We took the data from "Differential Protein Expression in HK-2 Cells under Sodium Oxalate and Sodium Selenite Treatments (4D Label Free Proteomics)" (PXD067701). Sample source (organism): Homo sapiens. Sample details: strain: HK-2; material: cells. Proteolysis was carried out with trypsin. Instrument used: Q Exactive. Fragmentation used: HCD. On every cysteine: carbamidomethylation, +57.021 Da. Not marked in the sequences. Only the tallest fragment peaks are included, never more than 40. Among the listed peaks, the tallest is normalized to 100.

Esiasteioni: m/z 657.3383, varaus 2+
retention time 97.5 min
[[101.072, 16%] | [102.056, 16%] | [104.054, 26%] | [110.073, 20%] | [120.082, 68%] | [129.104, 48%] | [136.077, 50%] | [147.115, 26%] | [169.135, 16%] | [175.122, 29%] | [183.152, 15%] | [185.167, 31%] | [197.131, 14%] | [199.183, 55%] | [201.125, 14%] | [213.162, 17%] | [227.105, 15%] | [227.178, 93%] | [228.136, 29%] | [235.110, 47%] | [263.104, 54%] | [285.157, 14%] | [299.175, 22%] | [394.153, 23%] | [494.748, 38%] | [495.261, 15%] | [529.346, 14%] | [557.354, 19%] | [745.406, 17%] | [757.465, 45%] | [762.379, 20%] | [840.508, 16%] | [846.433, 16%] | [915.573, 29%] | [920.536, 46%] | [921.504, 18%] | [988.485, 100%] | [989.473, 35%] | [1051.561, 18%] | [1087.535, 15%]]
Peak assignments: y1 +R 175.122 | y4 +LIQ 529.346 | y6 +VE 757.465 | y7 +Y 920.536 | y8 +M 1051.561 | b2 +DF 263.104 | b3 +M 394.153 | a2 235.110 | Q immonium 101.072 | E immonium 102.056 | M immonium 104.054 | F immonium 120.082 | Y immonium 136.077
Best candidate: DFMYVELIQR
Certainty: 99%
Mass error: +10.3 ppm
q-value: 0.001
Observed mass: 1312.662 Da